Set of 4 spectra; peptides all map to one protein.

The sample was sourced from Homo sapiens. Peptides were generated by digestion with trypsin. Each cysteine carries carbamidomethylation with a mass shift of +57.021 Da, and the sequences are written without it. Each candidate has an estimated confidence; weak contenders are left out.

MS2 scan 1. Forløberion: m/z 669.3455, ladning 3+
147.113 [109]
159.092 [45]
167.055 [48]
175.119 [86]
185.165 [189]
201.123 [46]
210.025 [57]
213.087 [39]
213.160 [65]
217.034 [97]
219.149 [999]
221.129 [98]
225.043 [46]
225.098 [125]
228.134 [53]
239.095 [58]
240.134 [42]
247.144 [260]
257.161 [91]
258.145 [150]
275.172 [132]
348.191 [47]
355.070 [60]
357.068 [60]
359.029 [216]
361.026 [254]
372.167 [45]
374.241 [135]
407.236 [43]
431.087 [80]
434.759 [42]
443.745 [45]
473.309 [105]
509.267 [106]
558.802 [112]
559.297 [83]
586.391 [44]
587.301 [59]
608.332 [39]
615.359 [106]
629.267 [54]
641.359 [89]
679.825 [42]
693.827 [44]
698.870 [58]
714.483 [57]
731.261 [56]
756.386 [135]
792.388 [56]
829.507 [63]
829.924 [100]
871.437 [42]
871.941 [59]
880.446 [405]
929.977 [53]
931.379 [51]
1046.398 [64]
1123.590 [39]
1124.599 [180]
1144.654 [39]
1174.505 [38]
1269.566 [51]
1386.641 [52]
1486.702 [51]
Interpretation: FVTFDDHDTVDKIVVQK [very strong, 99%]
Peak annotations:
147.113 → y1
275.172 → y2
374.241 → y3
473.309 → y4
586.391 → y5
714.483 → y6
829.507 → y7
1144.654 → y10
641.359 → y11^2+
698.870 → y12^2+
756.386 → y13^2+
829.924 → y14^2+
880.446 → y15^2+
587.301 → y15^3+
929.977 → y16^2+
247.144 → b2
348.191 → b3
257.161 → y2-H2O
258.145 → y2-NH3
871.437 → y15-H2O^2+
871.941 → y15-NH3^2+
219.149 → a2
185.165 → int. IV-CO
201.123 → int. VT
213.160 → int. IV
228.134 → int. VQ

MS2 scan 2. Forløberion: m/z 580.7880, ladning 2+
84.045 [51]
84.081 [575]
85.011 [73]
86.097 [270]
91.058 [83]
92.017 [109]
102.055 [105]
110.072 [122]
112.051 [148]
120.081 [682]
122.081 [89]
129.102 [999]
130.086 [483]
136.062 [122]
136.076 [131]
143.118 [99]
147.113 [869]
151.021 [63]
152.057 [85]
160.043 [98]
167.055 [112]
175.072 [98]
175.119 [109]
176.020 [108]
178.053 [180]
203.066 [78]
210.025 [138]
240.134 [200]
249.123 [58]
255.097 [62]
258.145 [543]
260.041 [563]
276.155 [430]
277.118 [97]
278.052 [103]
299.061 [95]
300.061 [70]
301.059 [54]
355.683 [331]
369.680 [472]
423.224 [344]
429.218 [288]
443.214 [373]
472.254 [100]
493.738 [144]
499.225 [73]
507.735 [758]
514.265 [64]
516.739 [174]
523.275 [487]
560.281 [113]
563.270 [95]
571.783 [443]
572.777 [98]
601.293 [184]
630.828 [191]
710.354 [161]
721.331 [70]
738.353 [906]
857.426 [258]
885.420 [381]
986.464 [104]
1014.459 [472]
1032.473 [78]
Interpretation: DSLREHFEK [very strong, 99%]
Peak annotations:
147.113 → y1
276.155 → y2
423.224 → y3
560.281 → y4
523.275 → y8^2+
203.066 → b2
472.254 → b4
601.293 → b5
738.353 → b6
369.680 → b6^2+
885.420 → b7
443.214 → b7^2+
1014.459 → b8
507.735 → b8^2+
129.102 → y1-H2O
130.086 → y1-NH3
258.145 → y2-H2O
514.265 → y8-H2O^2+
721.331 → b6-NH3
499.225 → b8-NH3^2+
175.072 → a2
710.354 → a6
857.426 → a7
986.464 → a8
571.783 → prec-H2O^2+
249.123 → int. FE-CO
277.118 → int. FE
84.045 → imm. E-H2O
84.081 → imm. K-NH3
86.097 → imm. L/I
102.055 → imm. E
110.072 → imm. H
120.081 → imm. F

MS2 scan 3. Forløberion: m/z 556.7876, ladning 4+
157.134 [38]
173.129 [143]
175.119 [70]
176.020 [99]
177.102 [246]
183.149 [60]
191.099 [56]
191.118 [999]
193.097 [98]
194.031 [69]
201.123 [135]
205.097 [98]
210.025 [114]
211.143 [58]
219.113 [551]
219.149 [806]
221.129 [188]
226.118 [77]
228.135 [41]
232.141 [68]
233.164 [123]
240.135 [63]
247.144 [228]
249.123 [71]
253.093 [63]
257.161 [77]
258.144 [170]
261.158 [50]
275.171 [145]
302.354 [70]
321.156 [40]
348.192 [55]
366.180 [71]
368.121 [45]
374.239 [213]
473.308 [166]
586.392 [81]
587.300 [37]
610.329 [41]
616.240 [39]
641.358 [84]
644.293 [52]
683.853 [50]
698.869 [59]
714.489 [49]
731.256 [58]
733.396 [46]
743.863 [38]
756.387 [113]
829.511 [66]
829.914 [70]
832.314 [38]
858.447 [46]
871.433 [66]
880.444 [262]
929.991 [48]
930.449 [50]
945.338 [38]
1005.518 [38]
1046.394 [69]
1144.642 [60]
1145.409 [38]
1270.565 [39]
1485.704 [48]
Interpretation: FAFVTFDDHDTVDKIVVQK [very strong, 99%]
Peak annotations:
275.171 → y2
374.239 → y3
473.308 → y4
586.392 → y5
714.489 → y6
829.511 → y7
1144.642 → y10
641.358 → y11^2+
698.869 → y12^2+
756.387 → y13^2+
829.914 → y14^2+
880.444 → y15^2+
587.300 → y15^3+
219.113 → b2
366.180 → b3
257.161 → y2-H2O
258.144 → y2-NH3
871.433 → y15-H2O^2+
191.118 → a2
173.129 → int. VT-CO
201.123 → int. VT
219.149 → int. FV-CO
221.129 → int. TF-CO
228.135 → int. VQ
247.144 → int. FV
249.123 → int. TF
253.093 → int. DH
348.192 → int. FVT
368.121 → int. DDH

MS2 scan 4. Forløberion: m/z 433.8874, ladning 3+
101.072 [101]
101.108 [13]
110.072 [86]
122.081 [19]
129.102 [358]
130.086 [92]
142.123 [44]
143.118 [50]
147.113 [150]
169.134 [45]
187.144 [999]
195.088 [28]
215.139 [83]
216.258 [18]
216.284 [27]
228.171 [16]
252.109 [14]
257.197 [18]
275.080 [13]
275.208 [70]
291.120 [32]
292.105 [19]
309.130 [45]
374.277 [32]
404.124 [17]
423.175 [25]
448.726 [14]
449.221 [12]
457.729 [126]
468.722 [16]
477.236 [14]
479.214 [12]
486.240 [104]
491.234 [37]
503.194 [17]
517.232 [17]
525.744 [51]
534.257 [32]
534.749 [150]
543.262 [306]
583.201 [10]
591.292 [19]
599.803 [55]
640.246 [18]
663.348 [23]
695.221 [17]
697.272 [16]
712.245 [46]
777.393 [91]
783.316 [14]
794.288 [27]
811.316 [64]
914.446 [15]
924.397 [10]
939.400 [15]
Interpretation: TINGHNCEVKK [very strong, 99%]
Peak annotations:
147.113 → y1
275.208 → y2
374.277 → y3
663.348 → y5
777.393 → y6
914.446 → y7
457.729 → y7^2+
486.240 → y8^2+
543.262 → y9^2+
599.803 → y10^2+
215.139 → b2
129.102 → y1-H2O
130.086 → y1-NH3
257.197 → y2-H2O
448.726 → y7-H2O^2+
477.236 → y8-H2O^2+
534.257 → y9-H2O^2+
534.749 → y9-NH3^2+
591.292 → y10-NH3^2+
187.144 → a2
195.088 → int. GH
228.171 → int. VK
252.109 → int. HN
275.080 → int. NC
309.130 → int. NGH
404.124 → int. NCE
423.175 → int. NGHN
503.194 → int. NCEV
101.108 → imm. K
110.072 → imm. H

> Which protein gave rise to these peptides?
Heterogeneous nuclear ribonucleoprotein A3 (HNRNPA3, P51991).

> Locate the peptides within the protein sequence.
DSLREHFEK (49-57), FAFVTFDDHDTVDKIVVQK (169-187), FVTFDDHDTVDKIVVQK (171-187), TINGHNCEVKK (190-200).

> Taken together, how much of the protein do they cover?
10% of the protein: 39 of 378 residues.